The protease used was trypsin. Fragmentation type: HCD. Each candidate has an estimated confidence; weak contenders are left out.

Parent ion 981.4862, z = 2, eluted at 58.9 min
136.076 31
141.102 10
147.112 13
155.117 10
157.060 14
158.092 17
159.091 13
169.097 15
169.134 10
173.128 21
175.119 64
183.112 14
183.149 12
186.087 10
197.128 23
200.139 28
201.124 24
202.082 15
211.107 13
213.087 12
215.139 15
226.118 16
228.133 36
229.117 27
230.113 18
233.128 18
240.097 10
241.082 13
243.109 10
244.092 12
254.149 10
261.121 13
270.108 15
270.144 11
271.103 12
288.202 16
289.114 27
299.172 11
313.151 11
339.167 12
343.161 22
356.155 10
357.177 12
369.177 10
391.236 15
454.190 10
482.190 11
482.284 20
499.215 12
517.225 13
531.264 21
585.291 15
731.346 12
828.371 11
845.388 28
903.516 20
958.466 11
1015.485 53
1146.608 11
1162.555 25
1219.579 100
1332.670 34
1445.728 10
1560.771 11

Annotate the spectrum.
1219.579 = y_11, 175.119 = y_1, 1015.485 = y_9, 228.133 = internal NL, 1332.670 = y_12, 200.139 = internal NL-CO, 845.388 = y_7, 229.117 = internal LD, 289.114 = b_3, 1162.555 = y_10, 201.124 = internal LD-CO, 343.161 = internal NLD, 531.264 = y_4, 158.092 = y_1-NH3, 202.082 = internal SN, 157.060 = b_2-H2O, 517.225 = b_5, 261.121 = a_3, 731.346 = y_6, 271.103 = b_3-H2O, 244.092 = internal EN, 499.215 = b_5-H2O, 1560.771 = y_14, 958.466 = y_8, 828.371 = y_7-NH3, 299.172 = internal INA, 1445.728 = y_13, 243.109 = internal NQ, 186.087 = internal NA

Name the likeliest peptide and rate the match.
SSNLDLLGFGINAENNQR, almost certain, 99%

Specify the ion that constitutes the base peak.
m/z 1219.579 is y_11: the last 11 residues (GFGINAENNQR), charge 1+.

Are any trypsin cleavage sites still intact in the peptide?
Zero missed sites.